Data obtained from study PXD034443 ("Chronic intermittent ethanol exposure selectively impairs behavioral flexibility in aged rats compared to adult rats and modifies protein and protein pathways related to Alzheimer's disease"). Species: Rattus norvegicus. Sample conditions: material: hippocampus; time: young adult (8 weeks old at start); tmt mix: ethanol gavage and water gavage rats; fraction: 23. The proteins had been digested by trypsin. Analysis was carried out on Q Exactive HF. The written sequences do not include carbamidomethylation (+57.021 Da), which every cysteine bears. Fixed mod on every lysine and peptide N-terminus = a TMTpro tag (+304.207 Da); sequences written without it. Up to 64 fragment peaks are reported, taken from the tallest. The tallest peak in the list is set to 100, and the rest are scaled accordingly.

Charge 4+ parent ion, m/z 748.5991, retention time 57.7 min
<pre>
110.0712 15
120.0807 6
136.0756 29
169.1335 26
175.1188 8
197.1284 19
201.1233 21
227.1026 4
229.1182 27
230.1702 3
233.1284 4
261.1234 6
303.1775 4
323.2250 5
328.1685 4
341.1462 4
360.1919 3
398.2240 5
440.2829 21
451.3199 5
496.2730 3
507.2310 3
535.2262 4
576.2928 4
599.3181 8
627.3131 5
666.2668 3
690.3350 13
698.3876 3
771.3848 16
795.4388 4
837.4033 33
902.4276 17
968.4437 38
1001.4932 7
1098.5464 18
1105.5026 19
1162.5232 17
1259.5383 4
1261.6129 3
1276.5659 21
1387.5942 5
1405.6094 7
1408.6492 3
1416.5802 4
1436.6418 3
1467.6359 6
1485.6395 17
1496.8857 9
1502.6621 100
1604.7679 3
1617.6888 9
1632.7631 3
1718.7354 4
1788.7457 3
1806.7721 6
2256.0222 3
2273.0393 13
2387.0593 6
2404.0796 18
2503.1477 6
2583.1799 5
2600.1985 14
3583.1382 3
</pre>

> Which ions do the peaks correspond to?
[(175.1188, "y1"), (303.1775, "y2"), (576.2928, "y4"), (690.3350, "y5"), (837.4033, "y6"), (968.4437, "y7"), (1105.5026, "y8"), (1162.5232, "y9"), (1276.5659, "y10"), (1405.6094, "y11"), (1502.6621, "y12"), (1617.6888, "y13"), (1718.7354, "y14"), (1259.5383, "y10-NH3"), (1387.5942, "y11-H2O"), (1485.6395, "y12-NH3"), (1788.7457, "y15-NH3"), (169.1335, "internal-PV-CO"), (197.1284, "internal-PV"), (227.1026, "internal-PE"), (233.1284, "internal-YP-CO"), (261.1234, "internal-YP"), (328.1685, "internal-PVM"), (341.1462, "internal-PEN"), (360.1919, "internal-YPV"), (535.2262, "internal-PENGH"), (666.2668, "internal-PENGHM"), (110.0712, "imm H"), (120.0807, "imm F"), (136.0756, "imm Y")]

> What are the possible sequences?
VEYPVMYSTDPENGHMFNCIQR
Match confidence: 99%
Next best: -

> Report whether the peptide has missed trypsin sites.
Missed sites: 0.

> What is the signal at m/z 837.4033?
m/z 837.4033 is assigned as y6, that is, the last 6 residues (FNCIQR), charge 1+.

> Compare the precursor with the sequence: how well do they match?
The computed m/z is 748.5994; the error is therefore -0.4 ppm.

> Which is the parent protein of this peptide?
Microsomal glutathione S-transferase 3 (Mgst3, D4ADS4), residues 107 to 128.